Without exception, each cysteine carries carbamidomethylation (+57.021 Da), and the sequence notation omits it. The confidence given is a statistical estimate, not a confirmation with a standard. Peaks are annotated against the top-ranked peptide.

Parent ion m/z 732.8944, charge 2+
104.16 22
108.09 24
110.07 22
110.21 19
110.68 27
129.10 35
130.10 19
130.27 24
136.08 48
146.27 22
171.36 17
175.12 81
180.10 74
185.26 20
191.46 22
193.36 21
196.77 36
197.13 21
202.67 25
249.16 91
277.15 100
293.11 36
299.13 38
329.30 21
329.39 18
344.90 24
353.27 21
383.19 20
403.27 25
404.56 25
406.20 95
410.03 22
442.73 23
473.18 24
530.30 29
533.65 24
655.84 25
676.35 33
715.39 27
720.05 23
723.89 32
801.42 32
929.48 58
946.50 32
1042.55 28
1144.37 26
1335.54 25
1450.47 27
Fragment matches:
175.12	y1
946.50	y9
530.30	y10²⁺
676.35	y12²⁺
277.15	b2
406.20	b3
801.42	y7-NH3
929.48	y9-NH3
1042.55	y10-NH3
249.16	a2
723.89	precursor-H2O²⁺
293.11	int. YE
136.08	immonium Y
Sequence: LYEIGAGTSEIRR
Certainty: probable, 90%
Mods: none
Elemental formula: C63H105N19O21
Error: +0.7 ppm
Backbone bonds with an ion: 5 of 12
Protein match: Isovaleryl-CoA dehydrogenase, mitochondrial (ivd, A0A8C4HXF0)
Organism: Dicentrarchus labrax
Observed mass: 1463.774 Da

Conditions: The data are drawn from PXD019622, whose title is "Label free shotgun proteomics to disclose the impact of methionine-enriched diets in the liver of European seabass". This one is from Dicentrarchus labrax. Sample details: material: liver; time: 85 days of feeding. enzyme=trypsin. Data acquired on Q Exactive.